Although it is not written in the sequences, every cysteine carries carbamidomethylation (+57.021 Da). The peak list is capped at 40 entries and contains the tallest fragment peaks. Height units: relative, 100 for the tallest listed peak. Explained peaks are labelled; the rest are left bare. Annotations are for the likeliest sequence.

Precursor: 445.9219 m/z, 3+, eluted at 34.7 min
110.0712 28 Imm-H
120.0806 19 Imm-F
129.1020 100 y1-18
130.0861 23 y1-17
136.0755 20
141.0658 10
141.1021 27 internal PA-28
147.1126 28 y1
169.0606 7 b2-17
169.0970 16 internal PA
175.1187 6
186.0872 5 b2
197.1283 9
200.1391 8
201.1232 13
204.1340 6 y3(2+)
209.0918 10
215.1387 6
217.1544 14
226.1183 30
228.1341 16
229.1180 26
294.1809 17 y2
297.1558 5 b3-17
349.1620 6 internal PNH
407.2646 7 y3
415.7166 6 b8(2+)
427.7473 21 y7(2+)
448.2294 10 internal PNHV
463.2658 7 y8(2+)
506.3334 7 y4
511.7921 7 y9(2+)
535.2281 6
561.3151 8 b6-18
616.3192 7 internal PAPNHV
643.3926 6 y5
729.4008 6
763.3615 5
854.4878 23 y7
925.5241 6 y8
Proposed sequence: ANKPAPNHVIFK (prob. 0.99)
Modifications: none
Monoisotopic mass: 1334.7459 Da
Share of listed intensity explained: 68%
Bond coverage: 9 of 11
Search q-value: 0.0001
Species: Bos taurus
Measured neutral mass: 1334.744 Da

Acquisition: Biological source: Bos taurus. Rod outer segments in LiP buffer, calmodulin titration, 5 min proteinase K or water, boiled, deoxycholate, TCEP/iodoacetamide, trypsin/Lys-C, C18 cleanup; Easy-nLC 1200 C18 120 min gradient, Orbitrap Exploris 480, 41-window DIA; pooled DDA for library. Sample conditions: material: rod outer segment membranes. Digestion: trypsin. The measurements used Orbitrap Exploris 480 as the mass spectrometer and HCD for fragmentation.